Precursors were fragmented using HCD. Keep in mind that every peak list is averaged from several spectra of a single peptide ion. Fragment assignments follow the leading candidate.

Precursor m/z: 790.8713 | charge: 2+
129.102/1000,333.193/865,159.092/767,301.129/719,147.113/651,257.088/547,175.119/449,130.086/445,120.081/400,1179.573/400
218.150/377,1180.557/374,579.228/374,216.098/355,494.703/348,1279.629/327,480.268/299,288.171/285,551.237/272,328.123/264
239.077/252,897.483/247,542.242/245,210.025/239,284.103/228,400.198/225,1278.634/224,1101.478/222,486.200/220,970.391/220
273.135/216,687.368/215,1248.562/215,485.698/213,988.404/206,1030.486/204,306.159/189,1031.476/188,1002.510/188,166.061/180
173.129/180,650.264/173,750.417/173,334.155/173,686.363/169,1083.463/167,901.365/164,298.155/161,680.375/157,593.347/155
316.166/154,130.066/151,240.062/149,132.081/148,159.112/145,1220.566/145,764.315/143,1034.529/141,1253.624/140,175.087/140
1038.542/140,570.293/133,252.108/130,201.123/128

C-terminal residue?
Residue: lysine (K).

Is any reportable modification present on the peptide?
Yes, it is modified: formylation on the N-terminus.

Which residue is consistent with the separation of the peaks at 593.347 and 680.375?
For a gap of 87.028, the match is serine (S), with residue mass 87.032.

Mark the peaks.
147.113: y1; 333.193: y2; 480.268: y3; 593.347: y4; 680.375: y5; 1002.510: y8; 570.293: y9²⁺; 1253.624: y11; 257.088: b2; 328.123: b3; 579.228: b6; 650.264: b7; 764.315: b8; 901.365: b9; 988.404: b10; 494.703: b10²⁺; 1101.478: b11; 551.237: b11²⁺; 1248.562: b12; 129.102: y1-H2O; 130.086: y1-NH3; 316.166: y2-NH3; 1179.573: y10-NH3; 239.077: b2-H2O; 240.062: b2-NH3; 970.391: b10-H2O; 485.698: b10-H2O²⁺; 486.200: b10-NH3²⁺; 1083.463: b11-H2O; 542.242: b11-H2O²⁺; 1220.566: a12; 173.129: int SL-CO; 201.123: int SL; 252.108: int NH; 306.159: int FW-CO; 334.155: int FW; 120.081: imm. F; 159.092: imm. W; 1180.557: y10-NH3 M+1

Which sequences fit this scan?
- [+27.9949]-NNAGGHANHSLFWK: 99%

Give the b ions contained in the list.
b2, b3, b6, b7, b8, b9, b10, b11 and b12.